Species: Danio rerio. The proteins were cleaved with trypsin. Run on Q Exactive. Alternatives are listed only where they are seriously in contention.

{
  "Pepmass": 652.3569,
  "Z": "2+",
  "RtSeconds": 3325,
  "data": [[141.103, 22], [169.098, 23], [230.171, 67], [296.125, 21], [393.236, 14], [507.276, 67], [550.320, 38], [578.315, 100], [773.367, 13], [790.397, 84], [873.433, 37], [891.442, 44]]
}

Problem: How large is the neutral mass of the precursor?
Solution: Applying (m/z − 1.00728) × 2 yields 1302.699 Da.

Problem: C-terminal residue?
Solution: Leucine or isoleucine [L/I].

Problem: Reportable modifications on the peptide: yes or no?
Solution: Yes. Mods: a TMT 6/10/11-plex tag on the N-terminus.

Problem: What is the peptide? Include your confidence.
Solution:
#1 (+229.16)-YNAPDTPALL	0.99

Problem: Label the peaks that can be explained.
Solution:
141.103: internal AP-CO
169.098: internal AP
230.171: whole tag
393.236: b1
507.276: b2
550.320: a3
578.315: b3
773.367: b5-NH3
790.397: b5
873.433: b6-H2O
891.442: b6

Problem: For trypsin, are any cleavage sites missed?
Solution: None.

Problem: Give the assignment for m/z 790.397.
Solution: The m/z 790.397 peak is b5, meaning the first 5 residues (YNAPD), charge 1+.

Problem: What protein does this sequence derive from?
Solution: chymotrypsin (ctrb.1, Q7SX97), residues 164 to 173.

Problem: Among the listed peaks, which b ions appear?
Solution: b1, b2, b3, b5 and b6.